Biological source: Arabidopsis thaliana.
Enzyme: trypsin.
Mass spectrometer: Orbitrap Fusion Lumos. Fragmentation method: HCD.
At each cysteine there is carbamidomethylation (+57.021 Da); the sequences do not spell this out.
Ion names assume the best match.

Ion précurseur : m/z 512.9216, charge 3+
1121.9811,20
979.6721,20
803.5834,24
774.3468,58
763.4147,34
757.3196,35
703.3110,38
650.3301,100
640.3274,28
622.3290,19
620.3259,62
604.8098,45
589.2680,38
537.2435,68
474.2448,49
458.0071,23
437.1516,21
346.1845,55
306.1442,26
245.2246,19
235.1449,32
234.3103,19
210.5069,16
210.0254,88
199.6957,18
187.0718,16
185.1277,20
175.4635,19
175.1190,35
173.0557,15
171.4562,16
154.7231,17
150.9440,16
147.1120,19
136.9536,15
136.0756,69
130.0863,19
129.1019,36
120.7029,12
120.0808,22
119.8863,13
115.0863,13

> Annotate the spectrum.
175.1190 [y1 +R] | 346.1845 [y3 +GN] | 474.2448 [y4 +Q] | 589.2680 [y5 +D] | 703.3110 [y6 +N] | 774.3468 [y7 +A] | 537.2435 [b5] | 650.3301 [b6 +I] | 763.4147 [b7 +I] | 757.3196 [y7-17] | 622.3290 [a6]

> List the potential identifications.
NGHVEIIANDQGNR
Chance of being right: 99%

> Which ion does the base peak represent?
The m/z 650.3301 peak is b6, meaning the first 6 residues (NGHVEI), charge 1+.

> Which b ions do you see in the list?
b5, b6 and b7.

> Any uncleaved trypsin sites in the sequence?
Missed cleavages: none.

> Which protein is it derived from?
Heat shock 70 kDa protein BIP1 (BIP1, Q9LKR3), residues 54 to 67; the same sequence is also encoded elsewhere (other genes: 4).